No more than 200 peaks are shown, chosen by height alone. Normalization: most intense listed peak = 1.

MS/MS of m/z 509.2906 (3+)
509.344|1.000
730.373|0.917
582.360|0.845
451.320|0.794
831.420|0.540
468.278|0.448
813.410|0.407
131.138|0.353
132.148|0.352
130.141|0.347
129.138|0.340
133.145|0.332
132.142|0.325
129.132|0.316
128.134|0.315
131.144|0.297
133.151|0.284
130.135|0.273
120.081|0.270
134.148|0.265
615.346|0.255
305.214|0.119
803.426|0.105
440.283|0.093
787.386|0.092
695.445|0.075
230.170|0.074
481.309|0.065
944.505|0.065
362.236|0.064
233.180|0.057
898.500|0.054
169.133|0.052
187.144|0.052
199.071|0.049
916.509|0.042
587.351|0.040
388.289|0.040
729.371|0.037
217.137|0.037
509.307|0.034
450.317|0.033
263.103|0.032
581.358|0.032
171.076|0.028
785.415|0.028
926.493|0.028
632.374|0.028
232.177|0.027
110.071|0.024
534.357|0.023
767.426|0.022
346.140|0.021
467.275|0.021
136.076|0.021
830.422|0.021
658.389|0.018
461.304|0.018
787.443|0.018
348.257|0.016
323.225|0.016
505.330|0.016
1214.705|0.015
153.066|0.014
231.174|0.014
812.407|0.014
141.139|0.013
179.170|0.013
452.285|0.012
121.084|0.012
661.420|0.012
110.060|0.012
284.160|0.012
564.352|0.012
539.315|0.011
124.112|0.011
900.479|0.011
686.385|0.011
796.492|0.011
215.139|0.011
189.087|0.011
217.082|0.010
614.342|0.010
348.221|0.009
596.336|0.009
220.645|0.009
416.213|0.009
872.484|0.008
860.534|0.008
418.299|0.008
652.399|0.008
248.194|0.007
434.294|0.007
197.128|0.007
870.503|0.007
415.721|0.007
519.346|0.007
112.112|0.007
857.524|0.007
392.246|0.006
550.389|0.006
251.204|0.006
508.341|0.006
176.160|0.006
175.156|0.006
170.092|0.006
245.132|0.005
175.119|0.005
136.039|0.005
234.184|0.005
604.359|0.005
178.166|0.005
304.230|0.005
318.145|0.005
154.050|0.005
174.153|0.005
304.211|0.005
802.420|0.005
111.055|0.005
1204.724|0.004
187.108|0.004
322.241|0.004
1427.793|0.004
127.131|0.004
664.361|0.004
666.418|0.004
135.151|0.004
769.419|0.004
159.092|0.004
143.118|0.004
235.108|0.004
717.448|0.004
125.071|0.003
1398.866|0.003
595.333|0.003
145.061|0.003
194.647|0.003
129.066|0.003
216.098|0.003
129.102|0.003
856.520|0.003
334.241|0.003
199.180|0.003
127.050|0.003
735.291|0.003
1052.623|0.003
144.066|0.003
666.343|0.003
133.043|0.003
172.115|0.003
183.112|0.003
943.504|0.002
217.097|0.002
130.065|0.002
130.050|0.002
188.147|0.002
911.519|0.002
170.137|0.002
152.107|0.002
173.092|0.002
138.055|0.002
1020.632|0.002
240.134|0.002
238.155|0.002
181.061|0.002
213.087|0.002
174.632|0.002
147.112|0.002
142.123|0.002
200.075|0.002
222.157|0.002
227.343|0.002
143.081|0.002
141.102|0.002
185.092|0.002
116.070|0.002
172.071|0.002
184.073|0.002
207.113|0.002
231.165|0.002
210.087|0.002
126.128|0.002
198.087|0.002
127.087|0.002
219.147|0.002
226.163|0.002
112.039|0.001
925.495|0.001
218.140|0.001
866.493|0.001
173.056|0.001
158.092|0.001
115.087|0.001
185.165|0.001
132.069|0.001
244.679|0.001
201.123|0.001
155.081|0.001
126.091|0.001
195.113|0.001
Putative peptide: (+304.21)-YFDTLMK(+304.21) (confidence 0.99)
Mods: a TMTpro tag on the N-terminus and a TMTpro tag on K7
Chemical formula: C59[13C]14H114N10[15N]4O18S
Calculated monoisotopic mass: 1524.8507 Da
Explained intensity: 78%
Protein: IQ motif containing GTPase activating protein 2 (Iqgap2, A0A8I6AM38)
Position in protein: 579-585
Protein's organism: Rattus norvegicus
Measured neutral mass: 1524.850 Da
Order taken from the database: none
Peaks accounted for: 120.08 = imm F | 121.08 = imm F iso1 | 126.13 = tag reporter | 127.13 = tag reporter | 128.13 = tag reporter | 129.13 = tag reporter | 129.14 = tag reporter | 130.14 = tag reporter | 130.14 = tag reporter | 131.14 = tag reporter | 131.14 = tag reporter | 132.14 = tag reporter | 132.15 = tag reporter | 133.15 = tag reporter | 133.15 = tag reporter | 134.15 = tag reporter | 135.15 = tag reporter | 136.08 = imm Y | 187.14 = TL-CO internal | 188.15 = TL-CO internal iso1 | 189.09 = DT-CO internal | 197.13 = TL-H2O internal | 199.07 = DT-H2O internal | 200.08 = DT-H2O internal iso1 | 215.14 = TL internal | 217.08 = DT internal | 217.14 = LM-CO internal | 218.14 = LM-CO internal iso1 | 226.16 = y1++ | 235.11 = FD-CO internal | 245.13 = LM internal | 263.10 = FD internal | 305.21 = tag ion | 434.29 = y1-NH3+ | 440.28 = a1+ | 451.32 = y1+ | 468.28 = b1+ | 564.35 = y2-H2O+ | 582.36 = y2+ | 587.35 = a2+ | 615.35 = b2+ | 695.45 = y3+ | 730.37 = b3+ | 796.49 = y4+ | 803.43 = a4+ | 813.41 = b4-H2O+ | 831.42 = b4+ | 911.52 = y5+ | 916.51 = a5+ | 926.49 = b5-H2O+ | 944.51 = b5+

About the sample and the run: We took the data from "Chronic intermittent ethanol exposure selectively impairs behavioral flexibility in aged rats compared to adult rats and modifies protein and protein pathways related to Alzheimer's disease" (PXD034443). Biological source: Rattus norvegicus. Recorded for this sample: material: hippocampus; time: aged (70 weeks old at start); tmt mix: ethanol gavage and water gavage rats; fraction: 13. Digestion protease: trypsin. Mass spectrometer used: Q Exactive HF.